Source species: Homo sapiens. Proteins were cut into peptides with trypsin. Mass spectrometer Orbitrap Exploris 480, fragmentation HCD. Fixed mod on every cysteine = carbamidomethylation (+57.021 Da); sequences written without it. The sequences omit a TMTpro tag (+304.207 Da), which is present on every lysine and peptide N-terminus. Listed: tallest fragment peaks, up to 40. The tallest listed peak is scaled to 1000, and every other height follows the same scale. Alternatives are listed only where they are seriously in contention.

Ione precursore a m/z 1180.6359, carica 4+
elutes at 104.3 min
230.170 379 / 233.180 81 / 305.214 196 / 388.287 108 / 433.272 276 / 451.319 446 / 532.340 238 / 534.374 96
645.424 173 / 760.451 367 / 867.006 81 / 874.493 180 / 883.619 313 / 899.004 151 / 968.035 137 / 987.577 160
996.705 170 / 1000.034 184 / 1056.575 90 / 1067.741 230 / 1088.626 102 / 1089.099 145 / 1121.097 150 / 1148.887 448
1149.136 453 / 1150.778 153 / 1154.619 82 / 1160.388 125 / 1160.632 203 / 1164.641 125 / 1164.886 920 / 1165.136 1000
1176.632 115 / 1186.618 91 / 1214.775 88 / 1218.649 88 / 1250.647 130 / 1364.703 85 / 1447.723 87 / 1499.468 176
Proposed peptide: QVLDNLTM(ox)EKSDLEMQYETLQEELM(ox)ALKK (98%)
Modified residues: oxidation on M8 and oxidation on M25
Error: -1.5 ppm
Intensity explained: 48%
Bond coverage: 19 of 28
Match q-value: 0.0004
Measured neutral mass: 4718.514 Da
Stretches of unproven order: M8-E9, S11-D12, Y17-L24
What each peak is: 305.214 (whole tag), 433.272 (b1), 451.319 (y1), 532.340 (b2), 534.374 (y4 2+), 645.424 (b3), 760.451 (b4), 874.493 (b5), 883.619 (y2), 899.004 (b10 2+), 987.577 (b6), 996.705 (y3), 1000.034 (b12 2+), 1056.575 (b13 2+), 1067.741 (y4), 1088.626 (b7), 1121.097 (b14 2+), 1150.778 (y5-CH4SO), 1164.641 (p-CH4SO 4+), 1186.618 (b15 2+), 1214.775 (y5), 1250.647 (b16 2+), 1364.703 (b9)